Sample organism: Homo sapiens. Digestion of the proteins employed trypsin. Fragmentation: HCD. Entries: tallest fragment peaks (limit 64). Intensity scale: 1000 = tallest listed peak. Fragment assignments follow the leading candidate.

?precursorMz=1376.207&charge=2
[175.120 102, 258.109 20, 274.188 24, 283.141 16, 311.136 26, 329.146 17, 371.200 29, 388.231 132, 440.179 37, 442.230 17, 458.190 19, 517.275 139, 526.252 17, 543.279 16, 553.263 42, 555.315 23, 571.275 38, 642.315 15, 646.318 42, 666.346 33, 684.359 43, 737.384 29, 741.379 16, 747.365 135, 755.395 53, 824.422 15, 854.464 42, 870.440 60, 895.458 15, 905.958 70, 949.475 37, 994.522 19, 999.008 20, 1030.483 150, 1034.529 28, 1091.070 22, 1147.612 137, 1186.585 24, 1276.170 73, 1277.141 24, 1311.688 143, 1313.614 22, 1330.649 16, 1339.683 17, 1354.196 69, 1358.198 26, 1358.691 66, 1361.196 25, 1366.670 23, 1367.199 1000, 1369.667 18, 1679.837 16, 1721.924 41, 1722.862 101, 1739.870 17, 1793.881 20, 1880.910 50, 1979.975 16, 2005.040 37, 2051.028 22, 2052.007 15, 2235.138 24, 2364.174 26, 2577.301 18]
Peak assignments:
y(1) 175.12
b(3) 258.11
y(2) 274.19
b(4)-18 311.14
b(4) 329.15
y(3) 388.23
b(5)-18 440.18
b(5) 458.19
y(4) 517.28
a(6) 543.28
b(6)-18 553.26
b(6) 571.28
y(5) 646.32
b(7)-18 666.35
b(7) 684.36
b(8)-18 737.38
y(6) 747.37
b(8) 755.40
b(9) 854.46
y(16)^2+ 870.44
y(17)^2+ 905.96
y(18)^2+ 949.48
b(11)-18 994.52
y(19)^2+ 999.01
y(9) 1030.48
y(20)^2+ 1034.53
y(21)^2+ 1091.07
y(22)^2+ 1147.61
y(10) 1186.59
y(25)^2+ 1276.17
y(26)^2+ 1311.69
y(12)-17 1313.61
y(12) 1330.65
precursor-18^2+ 1367.20
b(18) 1721.92
y(16) 1739.87
y(17)-17 1793.88
y(18)-17 1880.91
y(19)-17 1979.98
b(21) 2005.04
y(20)-17 2051.03
b(23) 2235.14
b(24) 2364.17
b(26) 2577.30
Possible sequences:
1) EAGAELLAVSAPALQGSRPGETEENVR (prob. 99%)
Molecular formula: C115H191N35O43
Calculated monoisotopic mass: 2750.3835 Da
Backbone bonds with an ion: 20 of 26
Protein match: ATPase family gene 2 protein homolog B (AFG2B, Q9BVQ7)
Protein positions: 257-283
Stretches of unproven order: P12-Q15, G16-S17, P19-E21